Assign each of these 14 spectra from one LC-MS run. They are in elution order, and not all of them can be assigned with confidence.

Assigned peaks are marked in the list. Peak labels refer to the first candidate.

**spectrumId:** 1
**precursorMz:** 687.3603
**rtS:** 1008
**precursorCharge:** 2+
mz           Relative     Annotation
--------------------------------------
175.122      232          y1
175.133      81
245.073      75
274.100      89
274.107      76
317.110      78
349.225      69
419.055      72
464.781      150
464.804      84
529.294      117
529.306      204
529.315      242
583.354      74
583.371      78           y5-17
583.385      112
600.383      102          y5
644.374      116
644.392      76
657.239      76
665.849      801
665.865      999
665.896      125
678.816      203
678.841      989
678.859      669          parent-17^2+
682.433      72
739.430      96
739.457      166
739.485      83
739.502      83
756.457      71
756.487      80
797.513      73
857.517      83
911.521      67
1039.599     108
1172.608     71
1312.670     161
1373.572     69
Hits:
1. DGRGGETTRAVVR - 0.60

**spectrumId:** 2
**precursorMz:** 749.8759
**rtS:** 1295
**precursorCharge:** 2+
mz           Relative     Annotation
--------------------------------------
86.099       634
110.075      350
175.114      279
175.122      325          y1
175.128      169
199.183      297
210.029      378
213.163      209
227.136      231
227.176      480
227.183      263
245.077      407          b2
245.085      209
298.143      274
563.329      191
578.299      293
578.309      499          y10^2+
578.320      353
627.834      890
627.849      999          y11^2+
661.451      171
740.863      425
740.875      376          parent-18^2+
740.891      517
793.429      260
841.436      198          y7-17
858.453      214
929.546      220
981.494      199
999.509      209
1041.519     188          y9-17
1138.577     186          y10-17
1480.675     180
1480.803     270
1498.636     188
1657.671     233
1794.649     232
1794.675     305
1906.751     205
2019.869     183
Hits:
1. EDVPAEVVEAERR - 0.70

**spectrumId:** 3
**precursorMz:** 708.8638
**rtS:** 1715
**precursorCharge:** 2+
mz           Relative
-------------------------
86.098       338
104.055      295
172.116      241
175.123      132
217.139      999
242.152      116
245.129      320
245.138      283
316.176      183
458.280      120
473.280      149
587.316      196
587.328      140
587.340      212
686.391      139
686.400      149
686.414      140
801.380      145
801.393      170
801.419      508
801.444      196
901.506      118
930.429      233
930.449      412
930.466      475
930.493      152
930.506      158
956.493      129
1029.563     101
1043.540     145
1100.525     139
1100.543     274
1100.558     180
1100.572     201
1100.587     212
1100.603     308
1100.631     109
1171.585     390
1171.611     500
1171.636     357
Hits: unknown
Part of the spectrum fits: MLAGLEDVNGGAIR, charge 2, m/z 708.36; its peaks: y5 473.280, y6 587.328, y7 686.391, y8 801.419, y9 930.466, y11 1100.572, y12 1171.611

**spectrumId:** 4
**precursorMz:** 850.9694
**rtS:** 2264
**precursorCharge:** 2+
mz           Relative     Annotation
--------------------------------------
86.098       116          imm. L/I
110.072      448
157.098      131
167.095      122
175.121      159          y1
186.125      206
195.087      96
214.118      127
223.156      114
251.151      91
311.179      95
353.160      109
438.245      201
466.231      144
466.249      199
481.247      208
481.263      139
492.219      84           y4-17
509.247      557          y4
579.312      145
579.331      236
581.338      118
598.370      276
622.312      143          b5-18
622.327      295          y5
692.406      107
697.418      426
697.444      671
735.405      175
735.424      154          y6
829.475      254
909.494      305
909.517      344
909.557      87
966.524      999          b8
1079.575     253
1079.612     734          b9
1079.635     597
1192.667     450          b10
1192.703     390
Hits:
1. [-17.0265]-QDVWKRGILIGYNR - 0.30

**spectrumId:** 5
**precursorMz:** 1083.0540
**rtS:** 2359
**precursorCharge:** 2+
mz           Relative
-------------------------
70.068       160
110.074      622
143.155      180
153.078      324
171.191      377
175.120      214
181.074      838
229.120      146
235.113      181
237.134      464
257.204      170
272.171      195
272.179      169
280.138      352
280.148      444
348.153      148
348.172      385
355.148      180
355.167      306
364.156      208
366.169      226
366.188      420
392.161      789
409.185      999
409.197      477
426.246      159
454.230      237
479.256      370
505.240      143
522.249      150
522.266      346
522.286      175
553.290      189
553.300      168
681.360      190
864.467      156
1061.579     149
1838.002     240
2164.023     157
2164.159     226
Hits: unassigned

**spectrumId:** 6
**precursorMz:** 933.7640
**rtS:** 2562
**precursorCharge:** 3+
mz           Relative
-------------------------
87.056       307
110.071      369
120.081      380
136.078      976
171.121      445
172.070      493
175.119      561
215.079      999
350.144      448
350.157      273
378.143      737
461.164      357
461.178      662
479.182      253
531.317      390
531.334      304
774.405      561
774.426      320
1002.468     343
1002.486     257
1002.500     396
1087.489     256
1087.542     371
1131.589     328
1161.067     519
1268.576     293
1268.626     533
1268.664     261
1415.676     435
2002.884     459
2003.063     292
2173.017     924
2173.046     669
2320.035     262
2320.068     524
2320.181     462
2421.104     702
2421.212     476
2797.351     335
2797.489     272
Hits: no confident match

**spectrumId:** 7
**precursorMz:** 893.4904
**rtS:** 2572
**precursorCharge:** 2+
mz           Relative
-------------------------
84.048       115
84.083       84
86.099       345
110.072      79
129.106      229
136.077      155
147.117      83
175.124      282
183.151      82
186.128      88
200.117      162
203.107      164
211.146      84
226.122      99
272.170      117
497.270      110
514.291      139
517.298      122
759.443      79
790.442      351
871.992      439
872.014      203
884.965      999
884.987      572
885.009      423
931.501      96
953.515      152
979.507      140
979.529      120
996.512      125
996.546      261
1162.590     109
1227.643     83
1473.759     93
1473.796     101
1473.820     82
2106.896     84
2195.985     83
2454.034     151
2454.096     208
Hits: not identified

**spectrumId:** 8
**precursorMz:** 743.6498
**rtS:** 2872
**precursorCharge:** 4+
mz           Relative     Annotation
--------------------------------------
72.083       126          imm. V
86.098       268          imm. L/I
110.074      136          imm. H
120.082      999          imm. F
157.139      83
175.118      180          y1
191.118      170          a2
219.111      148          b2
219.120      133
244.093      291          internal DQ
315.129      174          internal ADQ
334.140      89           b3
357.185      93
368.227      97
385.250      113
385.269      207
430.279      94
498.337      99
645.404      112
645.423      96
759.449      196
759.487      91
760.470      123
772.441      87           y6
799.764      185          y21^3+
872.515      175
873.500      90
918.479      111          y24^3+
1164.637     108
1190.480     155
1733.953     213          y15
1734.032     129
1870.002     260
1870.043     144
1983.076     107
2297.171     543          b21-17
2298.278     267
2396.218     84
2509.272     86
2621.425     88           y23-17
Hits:
1. FADQLVADQLHTVSLSFLVDNLDVRR - 0.60

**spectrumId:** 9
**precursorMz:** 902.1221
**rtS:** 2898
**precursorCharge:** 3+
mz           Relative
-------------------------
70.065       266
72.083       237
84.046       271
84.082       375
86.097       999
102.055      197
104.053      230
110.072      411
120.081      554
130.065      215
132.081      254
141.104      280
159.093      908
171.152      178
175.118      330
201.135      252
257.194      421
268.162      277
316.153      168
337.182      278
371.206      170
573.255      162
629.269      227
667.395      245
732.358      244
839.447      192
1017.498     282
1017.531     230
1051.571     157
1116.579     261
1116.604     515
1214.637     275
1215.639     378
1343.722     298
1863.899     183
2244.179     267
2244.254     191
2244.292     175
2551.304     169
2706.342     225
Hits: unassigned

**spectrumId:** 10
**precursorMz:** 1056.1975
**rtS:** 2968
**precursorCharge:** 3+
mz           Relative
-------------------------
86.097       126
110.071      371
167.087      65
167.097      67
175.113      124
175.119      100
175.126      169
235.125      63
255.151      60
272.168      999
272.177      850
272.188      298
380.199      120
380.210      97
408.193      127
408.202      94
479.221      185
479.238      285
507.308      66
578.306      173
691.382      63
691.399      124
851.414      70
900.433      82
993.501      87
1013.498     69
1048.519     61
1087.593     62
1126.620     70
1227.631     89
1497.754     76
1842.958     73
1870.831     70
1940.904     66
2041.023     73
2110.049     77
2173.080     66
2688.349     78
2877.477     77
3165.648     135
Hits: unassigned

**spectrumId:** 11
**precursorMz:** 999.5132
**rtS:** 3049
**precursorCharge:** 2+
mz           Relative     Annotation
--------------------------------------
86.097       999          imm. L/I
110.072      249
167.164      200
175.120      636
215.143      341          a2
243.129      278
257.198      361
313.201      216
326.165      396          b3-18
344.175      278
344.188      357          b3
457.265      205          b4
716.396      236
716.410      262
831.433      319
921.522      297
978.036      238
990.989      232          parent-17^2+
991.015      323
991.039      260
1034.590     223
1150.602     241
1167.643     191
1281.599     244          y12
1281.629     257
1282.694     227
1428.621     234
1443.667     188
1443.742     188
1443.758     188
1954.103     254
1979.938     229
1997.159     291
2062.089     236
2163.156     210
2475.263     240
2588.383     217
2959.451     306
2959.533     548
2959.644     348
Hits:
1. LETLIFGPADFMASINMK - 0.60

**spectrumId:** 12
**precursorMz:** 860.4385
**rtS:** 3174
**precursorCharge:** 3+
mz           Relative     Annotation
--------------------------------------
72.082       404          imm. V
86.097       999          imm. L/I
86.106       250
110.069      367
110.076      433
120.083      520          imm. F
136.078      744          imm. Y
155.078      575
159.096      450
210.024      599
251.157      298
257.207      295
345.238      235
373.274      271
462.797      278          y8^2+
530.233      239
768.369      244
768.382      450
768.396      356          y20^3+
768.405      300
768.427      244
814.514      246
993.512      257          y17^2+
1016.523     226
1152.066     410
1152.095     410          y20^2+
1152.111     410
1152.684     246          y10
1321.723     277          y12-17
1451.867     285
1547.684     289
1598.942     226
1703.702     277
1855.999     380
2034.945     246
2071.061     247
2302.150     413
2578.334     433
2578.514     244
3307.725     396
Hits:
1. YLPGYEEEFLADLDRILGPNVR - 0.60

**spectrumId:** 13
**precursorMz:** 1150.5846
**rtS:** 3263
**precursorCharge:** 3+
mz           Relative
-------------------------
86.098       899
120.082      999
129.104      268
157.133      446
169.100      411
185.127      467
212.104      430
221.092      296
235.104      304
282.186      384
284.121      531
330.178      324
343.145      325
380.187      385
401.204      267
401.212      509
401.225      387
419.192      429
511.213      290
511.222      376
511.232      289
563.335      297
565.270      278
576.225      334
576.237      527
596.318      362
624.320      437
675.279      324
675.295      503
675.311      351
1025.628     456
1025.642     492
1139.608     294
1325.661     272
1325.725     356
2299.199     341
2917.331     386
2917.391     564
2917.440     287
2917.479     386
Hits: no confident match

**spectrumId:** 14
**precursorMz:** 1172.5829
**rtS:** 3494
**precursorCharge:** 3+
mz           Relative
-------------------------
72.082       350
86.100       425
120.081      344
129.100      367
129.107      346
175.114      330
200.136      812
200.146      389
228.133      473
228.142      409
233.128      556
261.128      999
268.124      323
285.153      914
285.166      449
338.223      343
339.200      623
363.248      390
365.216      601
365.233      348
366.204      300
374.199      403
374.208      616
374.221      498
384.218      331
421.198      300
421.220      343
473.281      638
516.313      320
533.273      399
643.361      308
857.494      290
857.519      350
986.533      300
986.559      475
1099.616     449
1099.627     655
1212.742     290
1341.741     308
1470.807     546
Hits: none found

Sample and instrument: The sample material stems from Streptomyces globisporus. Conditions of this sample: material: mycelium; setting: rhizosphere isolate of wild medicinal plants; medium: ISP-4 broth; time: 3 days growth; extract: intracellular proteins, tryptic digest. Digest: trypsin. Data acquired on TripleTOF 5600.